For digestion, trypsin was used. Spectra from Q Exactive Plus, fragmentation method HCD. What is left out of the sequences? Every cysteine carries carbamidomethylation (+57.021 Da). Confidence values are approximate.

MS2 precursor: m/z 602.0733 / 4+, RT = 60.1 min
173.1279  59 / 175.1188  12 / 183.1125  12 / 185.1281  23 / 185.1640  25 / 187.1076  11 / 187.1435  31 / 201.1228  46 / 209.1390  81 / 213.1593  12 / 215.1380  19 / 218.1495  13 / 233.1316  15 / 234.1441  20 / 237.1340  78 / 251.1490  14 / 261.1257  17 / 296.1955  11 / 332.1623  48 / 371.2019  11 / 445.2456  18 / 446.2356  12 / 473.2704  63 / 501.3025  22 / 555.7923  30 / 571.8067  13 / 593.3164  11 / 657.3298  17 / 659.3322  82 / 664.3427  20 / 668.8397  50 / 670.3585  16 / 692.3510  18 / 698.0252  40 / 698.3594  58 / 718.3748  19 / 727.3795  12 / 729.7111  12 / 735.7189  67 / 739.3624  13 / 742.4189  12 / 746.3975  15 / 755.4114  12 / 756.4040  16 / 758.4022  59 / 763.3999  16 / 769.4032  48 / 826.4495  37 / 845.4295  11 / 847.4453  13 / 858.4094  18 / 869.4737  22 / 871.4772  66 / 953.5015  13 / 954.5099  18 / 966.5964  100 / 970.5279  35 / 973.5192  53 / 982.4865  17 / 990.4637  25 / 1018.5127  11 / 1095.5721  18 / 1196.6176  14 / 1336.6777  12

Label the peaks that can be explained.
| m/z | ion |
|---|---|
| 173.13 | a(2) |
| 183.11 | b(2)-H2O |
| 201.12 | b(2) |
| 234.14 | y(2) |
| 296.20 | b(3)-H2O |
| 371.20 | y(3) |
| 555.79 | y(9)^2+ |
| 664.34 | y(17)^3+ |
| 668.84 | y(11)^2+ |
| 698.03 | y(18)^3+ |
| 698.36 | y(18)^3+ M+1 |
| 718.37 | y(12)^2+ |
| 735.72 | y(19)^3+ |
| 742.42 | b(7) |
| 755.41 | y(6) |
| 769.40 | y(20)^3+ |
| 826.45 | y(7) |
| 953.50 | b(9)-NH3 |
| 970.53 | b(9) |
| 973.52 | y(8) |
| 1336.68 | y(11) |

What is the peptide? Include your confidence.
  VTITGRNVEVPEHFAERVHSK - high

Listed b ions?
b2, b7 and b9.

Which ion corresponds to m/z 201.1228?
You are looking at b(2) at m/z 201.1228, which corresponds to the first 2 residues (VT), charge 1+.